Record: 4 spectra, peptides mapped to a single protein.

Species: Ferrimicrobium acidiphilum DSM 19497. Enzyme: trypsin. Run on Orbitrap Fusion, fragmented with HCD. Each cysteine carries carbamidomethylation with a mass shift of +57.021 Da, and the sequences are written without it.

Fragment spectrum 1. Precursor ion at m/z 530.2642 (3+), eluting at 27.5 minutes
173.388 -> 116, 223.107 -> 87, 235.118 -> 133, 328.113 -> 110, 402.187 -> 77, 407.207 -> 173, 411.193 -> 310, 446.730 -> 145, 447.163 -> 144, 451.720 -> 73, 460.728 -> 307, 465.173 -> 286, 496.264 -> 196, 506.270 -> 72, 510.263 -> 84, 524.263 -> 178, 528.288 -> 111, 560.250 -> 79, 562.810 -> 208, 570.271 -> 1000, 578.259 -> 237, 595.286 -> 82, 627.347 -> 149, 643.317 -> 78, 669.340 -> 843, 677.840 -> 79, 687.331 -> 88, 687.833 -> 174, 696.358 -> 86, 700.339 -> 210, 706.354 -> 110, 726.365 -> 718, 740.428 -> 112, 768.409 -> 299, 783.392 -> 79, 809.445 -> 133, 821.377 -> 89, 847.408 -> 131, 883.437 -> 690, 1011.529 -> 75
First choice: HPDDLKDVVYTMR [99%]
Marked peaks: 570.27 [y4]; 669.34 [y5]; 726.37 [y12^2]; 883.44 [y7]; 411.19 [b7^2]; 460.73 [b8^2]; 768.41 [y6]; 465.17 [b4]; 578.26 [b5]; 562.81 [y9^2]; 524.26 [prec-18^3]; 407.21 [y3]; 447.16 [b4-18]; 235.12 [b2]; 328.11 [PDD internal]; 706.35 [b6]; 821.38 [b7]; 510.26 [b9^2]; 560.25 [b5-18]; 677.84 [y11^2]; 402.19 [b7-18^2]; 1011.53 [y8]; 451.72 [b8-18^2]; 506.27 [y8^2]

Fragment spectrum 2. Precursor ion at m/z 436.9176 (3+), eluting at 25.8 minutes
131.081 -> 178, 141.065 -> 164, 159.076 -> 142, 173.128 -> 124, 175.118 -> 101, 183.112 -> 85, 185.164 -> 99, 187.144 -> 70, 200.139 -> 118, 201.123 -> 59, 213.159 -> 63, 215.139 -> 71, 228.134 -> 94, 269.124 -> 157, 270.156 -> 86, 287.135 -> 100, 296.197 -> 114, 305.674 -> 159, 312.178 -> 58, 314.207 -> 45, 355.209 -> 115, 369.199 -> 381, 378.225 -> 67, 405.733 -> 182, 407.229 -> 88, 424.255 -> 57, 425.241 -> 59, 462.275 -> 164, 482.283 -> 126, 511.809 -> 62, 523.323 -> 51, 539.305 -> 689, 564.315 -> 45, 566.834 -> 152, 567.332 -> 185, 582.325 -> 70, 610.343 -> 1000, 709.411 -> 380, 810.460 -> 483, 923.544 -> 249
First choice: GTQVLTVAGLGHR [99%]
Marked peaks: 610.34 [y6]; 539.31 [y5]; 810.46 [y8]; 369.20 [y3]; 709.41 [y7]; 923.54 [y9]; 567.33 [y11-18^2+i]; 405.73 [y8^2]; 131.08 [a2]; 462.28 [y9^2]; 141.07 [b2-18]; 305.67 [y6^2]; 269.12 [b3-18]; 566.83 [y11-18^2]; 159.08 [b2]; 482.28 [y4]; 173.13 [TV-28 internal]; 200.14 [QV-28 internal]; 355.21 [y7^2]; 296.20 [VLT-18 internal]; 175.12 [y1]; 287.14 [b3]; 185.16 [VL-28 internal]; 228.13 [QV internal]; 270.16 [y5^2]; 183.11 [TV-18 internal]; 215.14 [LT internal]; 582.33 [b6-18]; 187.14 [LT-28 internal]; 213.16 [VL internal]; 511.81 [y10^2]; 201.12 [TV internal]; 312.18 [y2]; 314.21 [VLT internal]

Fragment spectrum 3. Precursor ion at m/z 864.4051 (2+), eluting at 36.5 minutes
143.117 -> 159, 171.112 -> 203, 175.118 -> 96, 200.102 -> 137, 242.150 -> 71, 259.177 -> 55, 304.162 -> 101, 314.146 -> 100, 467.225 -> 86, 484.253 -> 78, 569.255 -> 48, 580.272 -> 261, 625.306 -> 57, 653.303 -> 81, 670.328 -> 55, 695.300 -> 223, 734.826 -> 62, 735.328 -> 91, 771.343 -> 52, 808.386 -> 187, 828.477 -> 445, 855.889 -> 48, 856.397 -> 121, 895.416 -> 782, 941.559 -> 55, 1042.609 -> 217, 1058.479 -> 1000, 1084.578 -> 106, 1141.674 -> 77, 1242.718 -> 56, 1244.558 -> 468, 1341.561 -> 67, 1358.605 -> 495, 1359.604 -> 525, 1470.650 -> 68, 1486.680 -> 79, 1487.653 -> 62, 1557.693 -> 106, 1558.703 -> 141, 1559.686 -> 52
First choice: AVAQNWYSLDFEER [99%]
Marked peaks: 1058.48 [y8]; 895.42 [y7]; 1359.60 [y10+i]; 1358.61 [y10]; 1244.56 [y9]; 580.27 [y4]; 695.30 [y5]; 171.11 [b2]; 808.39 [y6]; 143.12 [a2]; 1558.70 [y12+i]; 200.10 [AQ internal]; 1557.69 [y12]; 304.16 [y2]; 314.15 [AQN internal]; 175.12 [y1]; 735.33 [y11-17^2]; 467.23 [b5-17]; 653.30 [b6-17]; 484.25 [b5]; 242.15 [b3]; 1341.56 [y10-17]; 734.83 [y11-18^2]; 670.33 [b6]; 855.89 [prec-17^2]

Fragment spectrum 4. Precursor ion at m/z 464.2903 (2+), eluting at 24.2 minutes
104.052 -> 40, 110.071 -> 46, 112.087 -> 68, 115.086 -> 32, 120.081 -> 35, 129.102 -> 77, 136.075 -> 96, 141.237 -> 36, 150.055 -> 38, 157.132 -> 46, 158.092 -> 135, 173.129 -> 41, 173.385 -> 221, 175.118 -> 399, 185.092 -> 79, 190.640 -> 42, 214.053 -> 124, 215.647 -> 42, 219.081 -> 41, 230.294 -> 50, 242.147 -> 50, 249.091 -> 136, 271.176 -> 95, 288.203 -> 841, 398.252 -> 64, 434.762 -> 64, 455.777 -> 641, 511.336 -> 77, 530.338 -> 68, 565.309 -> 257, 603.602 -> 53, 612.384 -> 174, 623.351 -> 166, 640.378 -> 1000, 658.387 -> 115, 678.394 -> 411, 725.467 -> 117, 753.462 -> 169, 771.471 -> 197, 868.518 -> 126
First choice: RLQLELR [99%]
Marked peaks: 640.38 [b5]; 288.20 [y2]; 455.78 [prec-17^2]; 175.12 [y1]; 771.47 [y6]; 612.38 [a5]; 753.46 [b6]; 623.35 [b5-17]; 158.09 [y1-17]; 725.47 [a6]; 658.39 [y5]; 271.18 [y2-17]; 511.34 [b4]; 112.09 [immonium R-17]; 398.25 [b3]

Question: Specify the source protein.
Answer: Coproheme decarboxylase (FEAC_07300, A0A0D8FWF2).

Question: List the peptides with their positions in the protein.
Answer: GTQVLTVAGLGHR (61-73), RLQLELR (90-96), AVAQNWYSLDFEER (150-163), HPDDLKDVVYTMR (204-216).

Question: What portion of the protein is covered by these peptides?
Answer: Coverage 19% (47/249 residues).